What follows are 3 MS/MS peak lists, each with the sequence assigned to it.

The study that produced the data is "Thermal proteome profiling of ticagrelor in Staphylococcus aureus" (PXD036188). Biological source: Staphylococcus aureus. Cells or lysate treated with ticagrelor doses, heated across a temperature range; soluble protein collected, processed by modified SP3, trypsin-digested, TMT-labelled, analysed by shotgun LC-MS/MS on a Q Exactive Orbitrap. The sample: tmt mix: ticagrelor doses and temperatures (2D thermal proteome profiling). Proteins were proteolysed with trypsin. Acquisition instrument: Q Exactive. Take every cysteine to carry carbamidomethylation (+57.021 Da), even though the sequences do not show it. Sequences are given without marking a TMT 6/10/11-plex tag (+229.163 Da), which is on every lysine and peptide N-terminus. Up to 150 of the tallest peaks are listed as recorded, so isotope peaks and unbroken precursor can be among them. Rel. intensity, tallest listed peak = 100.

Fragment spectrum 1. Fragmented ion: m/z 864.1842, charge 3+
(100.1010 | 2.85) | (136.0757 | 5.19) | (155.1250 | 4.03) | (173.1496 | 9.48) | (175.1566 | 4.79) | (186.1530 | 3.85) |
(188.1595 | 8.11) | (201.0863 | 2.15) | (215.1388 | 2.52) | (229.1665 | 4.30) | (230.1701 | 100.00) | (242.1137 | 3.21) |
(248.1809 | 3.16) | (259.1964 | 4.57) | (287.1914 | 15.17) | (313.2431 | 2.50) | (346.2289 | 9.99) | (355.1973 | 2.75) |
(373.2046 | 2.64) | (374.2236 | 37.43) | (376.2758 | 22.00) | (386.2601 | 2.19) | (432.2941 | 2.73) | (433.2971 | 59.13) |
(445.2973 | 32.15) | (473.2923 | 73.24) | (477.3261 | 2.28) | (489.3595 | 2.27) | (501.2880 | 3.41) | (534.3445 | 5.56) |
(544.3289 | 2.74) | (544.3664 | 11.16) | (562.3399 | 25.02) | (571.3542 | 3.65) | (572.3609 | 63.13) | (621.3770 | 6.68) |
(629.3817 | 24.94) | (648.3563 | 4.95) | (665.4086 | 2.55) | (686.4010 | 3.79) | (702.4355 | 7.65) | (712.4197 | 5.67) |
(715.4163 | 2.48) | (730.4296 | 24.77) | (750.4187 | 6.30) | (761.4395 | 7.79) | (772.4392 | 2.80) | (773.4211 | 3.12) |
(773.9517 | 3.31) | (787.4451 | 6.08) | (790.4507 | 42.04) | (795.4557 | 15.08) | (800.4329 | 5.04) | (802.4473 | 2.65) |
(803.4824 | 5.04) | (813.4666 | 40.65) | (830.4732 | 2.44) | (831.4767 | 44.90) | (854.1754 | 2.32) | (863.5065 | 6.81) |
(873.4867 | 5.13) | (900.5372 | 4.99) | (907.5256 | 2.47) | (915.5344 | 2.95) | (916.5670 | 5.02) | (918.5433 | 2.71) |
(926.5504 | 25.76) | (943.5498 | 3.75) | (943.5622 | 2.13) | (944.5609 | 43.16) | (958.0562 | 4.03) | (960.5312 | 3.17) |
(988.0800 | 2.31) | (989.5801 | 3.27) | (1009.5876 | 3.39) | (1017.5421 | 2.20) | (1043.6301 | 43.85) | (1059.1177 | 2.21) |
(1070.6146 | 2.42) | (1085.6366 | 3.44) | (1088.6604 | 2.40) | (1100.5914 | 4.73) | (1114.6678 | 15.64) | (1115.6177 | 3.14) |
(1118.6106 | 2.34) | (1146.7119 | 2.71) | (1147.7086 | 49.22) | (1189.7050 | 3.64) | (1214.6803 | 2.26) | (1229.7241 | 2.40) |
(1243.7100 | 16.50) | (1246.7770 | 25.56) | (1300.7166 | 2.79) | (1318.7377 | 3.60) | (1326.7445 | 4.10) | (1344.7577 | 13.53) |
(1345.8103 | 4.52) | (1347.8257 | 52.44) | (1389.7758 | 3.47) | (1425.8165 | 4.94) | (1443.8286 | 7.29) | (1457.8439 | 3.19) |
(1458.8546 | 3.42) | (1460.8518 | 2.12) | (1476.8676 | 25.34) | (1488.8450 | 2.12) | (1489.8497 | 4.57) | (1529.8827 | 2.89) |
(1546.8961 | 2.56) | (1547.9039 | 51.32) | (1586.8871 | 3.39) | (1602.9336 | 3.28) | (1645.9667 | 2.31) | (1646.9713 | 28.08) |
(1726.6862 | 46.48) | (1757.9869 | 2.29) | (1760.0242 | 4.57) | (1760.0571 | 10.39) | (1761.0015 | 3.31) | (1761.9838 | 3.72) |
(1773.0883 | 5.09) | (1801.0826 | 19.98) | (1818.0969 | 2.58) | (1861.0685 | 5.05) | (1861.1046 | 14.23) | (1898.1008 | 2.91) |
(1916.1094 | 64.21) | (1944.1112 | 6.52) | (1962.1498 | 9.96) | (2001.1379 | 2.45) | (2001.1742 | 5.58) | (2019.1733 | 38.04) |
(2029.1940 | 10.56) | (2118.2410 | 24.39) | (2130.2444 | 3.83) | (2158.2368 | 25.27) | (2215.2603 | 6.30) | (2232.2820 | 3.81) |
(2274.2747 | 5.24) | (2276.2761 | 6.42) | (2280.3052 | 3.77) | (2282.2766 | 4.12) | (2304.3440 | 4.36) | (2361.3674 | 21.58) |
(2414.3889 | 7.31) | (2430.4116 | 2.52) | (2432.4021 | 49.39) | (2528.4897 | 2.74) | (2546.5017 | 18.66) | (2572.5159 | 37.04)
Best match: GSVVGTTLVAETVKDLEGK - high
Molecular formula: C106[13C]12H203N24[15N]3O36
Bonds covered: 18 of 18
Fragment annotation:
m/z 376.2758: y1
m/z 433.2971: y2
m/z 562.3399: y3
m/z 790.4507: y5
m/z 1147.7086: y6
m/z 1246.7770: y7
m/z 1347.8257: y8
m/z 1476.8676: y9
m/z 1547.9039: y10
m/z 1646.9713: y11
m/z 1760.0571: y12
m/z 1861.1046: y13
m/z 1962.1498: y14
m/z 2019.1733: y15
m/z 2118.2410: y16
m/z 2304.3440: y18
m/z 287.1914: b1
m/z 374.2236: b2
m/z 473.2923: b3
m/z 572.3609: b4
m/z 629.3817: b5
m/z 730.4296: b6
m/z 831.4767: b7
m/z 944.5609: b8
m/z 1043.6301: b9
m/z 1114.6678: b10
m/z 1243.7100: b11
m/z 1344.7577: b12
m/z 1443.8286: b13
m/z 1801.0826: b14
m/z 1916.1094: b15
m/z 2029.1940: b16
m/z 2158.2368: b17
m/z 2215.2603: b18
m/z 544.3289: y3-H2O
m/z 772.4392: y5-H2O
m/z 773.4211: y5-NH3
m/z 665.4086: y8-H2O^2+
m/z 1458.8546: y9-H2O
m/z 1529.8827: y10-H2O
m/z 2001.1742: y15-H2O
m/z 712.4197: b6-H2O
m/z 813.4666: b7-H2O
m/z 926.5504: b8-H2O
m/z 1326.7445: b12-H2O
m/z 1425.8165: b13-H2O
m/z 1898.1008: b15-H2O
m/z 1070.6146: b17-H2O^2+
m/z 259.1964: a1
m/z 346.2289: a2
m/z 445.2973: a3
m/z 544.3664: a4
m/z 702.4355: a6
m/z 803.4824: a7
m/z 916.5670: a8
m/z 1773.0883: a14
m/z 2130.2444: a17
m/z 201.0863: internal-AE
m/z 215.1388: internal-TL
m/z 715.4163: internal-KDLE
m/z 230.1701: tag ion

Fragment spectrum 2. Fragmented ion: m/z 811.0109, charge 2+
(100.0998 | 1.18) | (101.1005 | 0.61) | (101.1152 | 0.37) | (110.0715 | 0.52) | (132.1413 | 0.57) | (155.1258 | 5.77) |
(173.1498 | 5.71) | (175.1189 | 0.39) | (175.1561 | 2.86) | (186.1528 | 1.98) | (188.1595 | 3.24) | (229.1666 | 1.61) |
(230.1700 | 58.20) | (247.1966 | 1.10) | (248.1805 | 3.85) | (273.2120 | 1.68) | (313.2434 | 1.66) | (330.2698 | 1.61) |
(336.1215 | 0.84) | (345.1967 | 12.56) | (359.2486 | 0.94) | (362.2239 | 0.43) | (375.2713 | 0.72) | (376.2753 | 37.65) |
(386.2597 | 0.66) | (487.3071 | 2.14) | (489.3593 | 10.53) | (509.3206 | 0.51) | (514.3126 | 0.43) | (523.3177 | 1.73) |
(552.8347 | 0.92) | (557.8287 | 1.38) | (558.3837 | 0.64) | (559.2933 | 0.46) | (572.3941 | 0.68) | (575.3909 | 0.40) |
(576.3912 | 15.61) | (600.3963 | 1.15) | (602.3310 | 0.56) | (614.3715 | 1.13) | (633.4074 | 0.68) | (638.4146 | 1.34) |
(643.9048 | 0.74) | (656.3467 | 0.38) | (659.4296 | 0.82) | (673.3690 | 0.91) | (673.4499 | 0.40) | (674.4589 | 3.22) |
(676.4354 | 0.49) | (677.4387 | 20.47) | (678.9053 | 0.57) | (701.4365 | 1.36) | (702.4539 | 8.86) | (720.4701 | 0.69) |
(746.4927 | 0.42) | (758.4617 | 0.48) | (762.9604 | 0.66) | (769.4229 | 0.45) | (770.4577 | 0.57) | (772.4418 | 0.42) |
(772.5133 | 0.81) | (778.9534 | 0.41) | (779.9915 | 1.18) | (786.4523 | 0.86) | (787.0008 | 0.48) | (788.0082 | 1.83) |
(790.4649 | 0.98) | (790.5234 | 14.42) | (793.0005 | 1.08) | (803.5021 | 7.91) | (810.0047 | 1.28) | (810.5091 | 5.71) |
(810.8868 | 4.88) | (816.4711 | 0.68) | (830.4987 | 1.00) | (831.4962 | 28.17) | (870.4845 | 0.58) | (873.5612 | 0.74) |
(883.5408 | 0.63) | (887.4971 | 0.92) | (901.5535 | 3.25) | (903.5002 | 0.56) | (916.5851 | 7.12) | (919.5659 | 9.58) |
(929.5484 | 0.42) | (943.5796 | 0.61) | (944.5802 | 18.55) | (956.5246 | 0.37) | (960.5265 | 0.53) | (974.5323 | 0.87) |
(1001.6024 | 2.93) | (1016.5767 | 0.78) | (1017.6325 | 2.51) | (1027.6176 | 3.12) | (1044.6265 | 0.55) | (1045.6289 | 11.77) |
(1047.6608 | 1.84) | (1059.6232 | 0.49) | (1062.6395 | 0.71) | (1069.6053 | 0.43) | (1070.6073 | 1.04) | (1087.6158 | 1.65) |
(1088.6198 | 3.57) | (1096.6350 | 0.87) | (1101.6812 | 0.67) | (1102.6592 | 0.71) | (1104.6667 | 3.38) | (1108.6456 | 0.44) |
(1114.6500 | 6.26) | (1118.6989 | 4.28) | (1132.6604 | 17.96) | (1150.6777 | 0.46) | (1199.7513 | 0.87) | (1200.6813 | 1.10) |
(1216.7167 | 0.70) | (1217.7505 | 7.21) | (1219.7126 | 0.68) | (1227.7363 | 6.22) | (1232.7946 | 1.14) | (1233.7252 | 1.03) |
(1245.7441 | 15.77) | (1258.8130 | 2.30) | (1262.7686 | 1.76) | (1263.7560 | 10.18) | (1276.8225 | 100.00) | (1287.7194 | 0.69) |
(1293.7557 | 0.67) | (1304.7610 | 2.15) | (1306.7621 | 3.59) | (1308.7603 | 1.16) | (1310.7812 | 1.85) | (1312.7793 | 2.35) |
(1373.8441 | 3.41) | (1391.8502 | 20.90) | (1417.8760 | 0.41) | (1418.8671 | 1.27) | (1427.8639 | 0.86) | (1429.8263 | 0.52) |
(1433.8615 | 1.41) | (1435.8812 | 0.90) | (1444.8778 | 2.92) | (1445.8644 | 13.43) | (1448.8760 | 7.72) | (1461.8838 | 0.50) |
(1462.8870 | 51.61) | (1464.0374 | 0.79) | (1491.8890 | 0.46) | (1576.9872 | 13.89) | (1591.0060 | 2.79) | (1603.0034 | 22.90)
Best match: DKEITSLK - high
Molecular formula: C64[13C]12H132N13[15N]3O21
Bonds covered: 7 of 7
Fragment annotation:
m/z 376.2753: y1
m/z 489.3593: y2
m/z 576.3912: y3
m/z 677.4387: y4
m/z 790.5234: y5
m/z 919.5659: y6
m/z 1276.8225: y7
m/z 345.1967: b1
m/z 702.4539: b2
m/z 831.4962: b3
m/z 944.5802: b4
m/z 1045.6289: b5
m/z 523.3177: b5^2+
m/z 1132.6604: b6
m/z 1245.7441: b7
m/z 359.2486: y1-NH3
m/z 558.3837: y3-H2O
m/z 659.4296: y4-H2O
m/z 772.5133: y5-H2O
m/z 901.5535: y6-H2O
m/z 1258.8130: y7-H2O
m/z 1027.6176: b5-H2O
m/z 514.3126: b5-H2O^2+
m/z 1114.6500: b6-H2O
m/z 557.8287: b6-H2O^2+
m/z 1227.7363: b7-H2O
m/z 614.3715: b7-H2O^2+
m/z 674.4589: a2
m/z 803.5021: a3
m/z 916.5851: a4
m/z 1017.6325: a5
m/z 1104.6667: a6
m/z 1217.7505: a7
m/z 487.3071: internal-KE
m/z 701.4365: internal-KEIT
m/z 230.1700: tag ion

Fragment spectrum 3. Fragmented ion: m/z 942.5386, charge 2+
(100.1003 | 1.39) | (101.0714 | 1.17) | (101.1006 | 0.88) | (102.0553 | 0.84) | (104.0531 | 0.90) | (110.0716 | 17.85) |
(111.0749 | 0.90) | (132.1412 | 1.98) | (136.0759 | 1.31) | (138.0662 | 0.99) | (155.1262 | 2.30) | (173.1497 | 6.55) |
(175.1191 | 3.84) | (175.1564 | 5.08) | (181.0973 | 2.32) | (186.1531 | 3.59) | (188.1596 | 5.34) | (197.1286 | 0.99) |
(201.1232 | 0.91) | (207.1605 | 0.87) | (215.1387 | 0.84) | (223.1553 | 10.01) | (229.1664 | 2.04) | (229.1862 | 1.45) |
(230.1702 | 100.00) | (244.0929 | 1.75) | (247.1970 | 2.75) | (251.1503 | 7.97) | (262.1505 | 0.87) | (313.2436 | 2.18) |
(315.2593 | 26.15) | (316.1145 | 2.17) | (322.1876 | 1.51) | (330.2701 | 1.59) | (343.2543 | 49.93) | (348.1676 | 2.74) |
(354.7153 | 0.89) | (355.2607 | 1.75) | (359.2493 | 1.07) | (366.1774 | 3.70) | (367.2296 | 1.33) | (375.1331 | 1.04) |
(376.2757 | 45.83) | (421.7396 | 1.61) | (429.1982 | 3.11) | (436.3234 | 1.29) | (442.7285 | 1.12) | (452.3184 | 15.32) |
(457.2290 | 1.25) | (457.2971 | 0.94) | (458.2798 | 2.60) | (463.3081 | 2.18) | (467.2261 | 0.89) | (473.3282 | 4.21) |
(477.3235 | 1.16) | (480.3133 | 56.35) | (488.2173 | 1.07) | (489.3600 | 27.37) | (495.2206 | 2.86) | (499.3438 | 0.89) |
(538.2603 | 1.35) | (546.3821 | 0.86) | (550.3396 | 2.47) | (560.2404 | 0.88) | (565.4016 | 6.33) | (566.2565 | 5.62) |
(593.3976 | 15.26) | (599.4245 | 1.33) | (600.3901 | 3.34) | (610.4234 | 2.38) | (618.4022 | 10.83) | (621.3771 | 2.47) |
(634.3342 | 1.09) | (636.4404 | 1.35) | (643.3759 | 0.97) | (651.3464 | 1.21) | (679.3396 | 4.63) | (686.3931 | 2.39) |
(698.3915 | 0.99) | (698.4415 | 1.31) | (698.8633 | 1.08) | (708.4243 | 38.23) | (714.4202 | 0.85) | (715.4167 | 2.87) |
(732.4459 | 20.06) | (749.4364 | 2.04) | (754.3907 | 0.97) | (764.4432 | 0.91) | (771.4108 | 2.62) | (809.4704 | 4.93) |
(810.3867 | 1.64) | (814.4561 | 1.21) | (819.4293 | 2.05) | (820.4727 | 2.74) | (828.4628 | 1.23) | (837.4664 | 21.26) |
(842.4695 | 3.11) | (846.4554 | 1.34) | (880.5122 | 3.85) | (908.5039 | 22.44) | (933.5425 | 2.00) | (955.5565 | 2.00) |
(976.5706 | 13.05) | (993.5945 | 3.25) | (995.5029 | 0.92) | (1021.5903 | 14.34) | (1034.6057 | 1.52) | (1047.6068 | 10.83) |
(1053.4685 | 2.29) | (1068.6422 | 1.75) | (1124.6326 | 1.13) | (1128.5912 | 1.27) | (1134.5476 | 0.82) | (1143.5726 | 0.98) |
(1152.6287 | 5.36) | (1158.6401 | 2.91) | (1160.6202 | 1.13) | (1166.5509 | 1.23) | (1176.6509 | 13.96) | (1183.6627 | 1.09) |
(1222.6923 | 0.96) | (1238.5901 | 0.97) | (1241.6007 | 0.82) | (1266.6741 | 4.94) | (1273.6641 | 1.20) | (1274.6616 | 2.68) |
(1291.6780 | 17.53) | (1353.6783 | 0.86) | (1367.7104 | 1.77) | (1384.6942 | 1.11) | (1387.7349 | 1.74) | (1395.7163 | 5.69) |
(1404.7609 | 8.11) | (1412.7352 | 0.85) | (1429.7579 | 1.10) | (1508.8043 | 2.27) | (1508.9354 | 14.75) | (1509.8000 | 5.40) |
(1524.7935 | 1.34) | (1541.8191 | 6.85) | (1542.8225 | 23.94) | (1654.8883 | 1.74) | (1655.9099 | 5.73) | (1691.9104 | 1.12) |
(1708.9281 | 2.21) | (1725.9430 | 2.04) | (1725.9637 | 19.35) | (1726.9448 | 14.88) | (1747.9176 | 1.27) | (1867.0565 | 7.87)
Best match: LHIDEALMNELK - high
Molecular formula: C78[13C]8H144N18[15N]2O24S
Bonds covered: 11 of 11
Fragment annotation:
m/z 376.2757: y1
m/z 489.3600: y2
m/z 618.4022: y3
m/z 732.4459: y4
m/z 976.5706: y6
m/z 1047.6068: y7
m/z 1176.6509: y8
m/z 1291.6780: y9
m/z 1404.7609: y10
m/z 1541.8191: y11
m/z 771.4108: y11^2+
m/z 343.2543: b1
m/z 480.3133: b2
m/z 593.3976: b3
m/z 708.4243: b4
m/z 837.4664: b5
m/z 908.5039: b6
m/z 1021.5903: b7
m/z 1152.6287: b8
m/z 1266.6741: b9
m/z 1395.7163: b10
m/z 1508.8043: b11
m/z 359.2493: y1-NH3
m/z 600.3901: y3-H2O
m/z 715.4167: y4-NH3
m/z 846.4554: y5-NH3
m/z 1158.6401: y8-H2O
m/z 1273.6641: y9-H2O
m/z 1274.6616: y9-NH3
m/z 1387.7349: y10-NH3
m/z 1524.7935: y11-NH3
m/z 315.2593: a1
m/z 452.3184: a2
m/z 565.4016: a3
m/z 809.4704: a5
m/z 880.5122: a6
m/z 993.5945: a7
m/z 1124.6326: a8
m/z 1367.7104: a10
m/z 223.1553: internal-HI-CO
m/z 244.0929: internal-NE
m/z 251.1503: internal-HI
m/z 316.1145: internal-DEA
m/z 366.1774: internal-HID
m/z 375.1331: internal-MNE
m/z 429.1982: internal-IDEA
m/z 488.2173: internal-LMNE
m/z 495.2206: internal-HIDE
m/z 102.0553: immonium E
m/z 104.0531: immonium M
m/z 110.0716: immonium H
m/z 230.1702: tag ion
m/z 111.0749: immonium H isotope